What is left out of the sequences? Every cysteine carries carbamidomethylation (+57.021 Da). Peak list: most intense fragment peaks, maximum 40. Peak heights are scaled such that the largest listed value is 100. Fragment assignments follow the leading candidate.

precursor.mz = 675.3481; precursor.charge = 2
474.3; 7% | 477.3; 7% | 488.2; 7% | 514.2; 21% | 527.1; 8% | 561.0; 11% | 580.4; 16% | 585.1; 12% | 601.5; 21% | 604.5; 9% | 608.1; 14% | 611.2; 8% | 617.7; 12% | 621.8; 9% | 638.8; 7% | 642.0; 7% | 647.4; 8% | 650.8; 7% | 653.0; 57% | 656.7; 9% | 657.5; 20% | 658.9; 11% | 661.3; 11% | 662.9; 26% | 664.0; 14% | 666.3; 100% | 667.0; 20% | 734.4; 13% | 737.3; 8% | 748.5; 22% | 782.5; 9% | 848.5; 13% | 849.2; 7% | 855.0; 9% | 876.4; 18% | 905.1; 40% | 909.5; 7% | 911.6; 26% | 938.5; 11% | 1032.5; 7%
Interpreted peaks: {"666.3": "precursor-H2O(2+)", "748.5": "y8", "514.2": "y6 or b5-NH3", "601.5": "y7", "876.4": "y10 or b9-NH3", "561.0": "y12(2+)", "611.2": "y13(2+)", "474.3": "b4", "1032.5": "b11-NH3"}
Best match: QTMLGAFSGGVGPK 0.90
Mods: none
Chemical formula: C59H96N16O18S
Theoretical neutral mass: 1348.6809 Da
Precursor error: +0.5 ppm
Intensity explained: 33%
Neutral mass: 1348.682 Da
Residues the ladder does not order: M3-L4, G5-A6, S8-K14

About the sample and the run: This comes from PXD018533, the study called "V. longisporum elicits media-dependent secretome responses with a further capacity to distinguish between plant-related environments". Organism of origin: Verticillium longisporum. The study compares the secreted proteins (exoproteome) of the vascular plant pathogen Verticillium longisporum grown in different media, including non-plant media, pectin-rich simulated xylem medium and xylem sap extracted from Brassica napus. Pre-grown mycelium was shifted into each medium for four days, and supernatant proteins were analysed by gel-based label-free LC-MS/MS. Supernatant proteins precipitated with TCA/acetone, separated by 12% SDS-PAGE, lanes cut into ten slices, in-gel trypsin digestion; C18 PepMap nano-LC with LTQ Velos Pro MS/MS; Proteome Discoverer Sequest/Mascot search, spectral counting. Sample details: strain: Vl43; material: culture supernatant (exoproteome); medium: simulated xylem medium; time: 4 days in test medium after 4 days pre-culture. enzyme=trypsin. Which instrument and fragmentation? LTQ Orbitrap Velos and CID. Fragment m/z values are accurate only to about 0.5.